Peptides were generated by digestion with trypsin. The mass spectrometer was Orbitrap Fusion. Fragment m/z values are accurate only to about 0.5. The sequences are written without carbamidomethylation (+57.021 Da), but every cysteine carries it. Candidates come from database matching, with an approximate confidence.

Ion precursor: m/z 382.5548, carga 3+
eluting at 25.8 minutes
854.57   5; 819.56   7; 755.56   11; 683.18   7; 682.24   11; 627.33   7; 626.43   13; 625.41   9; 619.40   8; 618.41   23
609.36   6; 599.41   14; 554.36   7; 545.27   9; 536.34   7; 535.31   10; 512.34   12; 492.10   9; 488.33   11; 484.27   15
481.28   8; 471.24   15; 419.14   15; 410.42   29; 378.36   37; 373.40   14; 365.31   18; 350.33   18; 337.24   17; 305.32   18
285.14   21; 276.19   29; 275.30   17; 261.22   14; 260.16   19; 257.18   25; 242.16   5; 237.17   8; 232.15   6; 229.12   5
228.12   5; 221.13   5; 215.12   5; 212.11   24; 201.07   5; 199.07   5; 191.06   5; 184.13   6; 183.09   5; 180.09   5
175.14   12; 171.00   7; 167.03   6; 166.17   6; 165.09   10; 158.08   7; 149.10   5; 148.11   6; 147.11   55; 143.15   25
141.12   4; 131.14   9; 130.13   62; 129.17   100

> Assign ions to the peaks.
147.11 is y1 +K, 275.30 is y2 +K, 535.31 is y4 +LM(ox), 682.24 is y5 +F, 819.56 is y6 +H, 410.42 is y6++, 488.33 is y8++ +GV, 171.00 is b2 +VA, 228.12 is b3 +G, 129.17 is y1-H2O, 257.18 is y2-H2O, 143.15 is a2, 683.18 is y5 13C

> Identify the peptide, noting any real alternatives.
  VAGVHFLM(ox)KK	high, 99%

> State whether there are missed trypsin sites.
Yes, 1; the enzyme did not cut after K9.

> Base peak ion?
The annotation at m/z 129.17 is y1-H2O, which stands for the last residue (K), charge 1+ after loss of water.

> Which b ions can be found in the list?
b2 and b3.

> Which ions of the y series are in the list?
y1, y2, y4, y5, y6 and y8.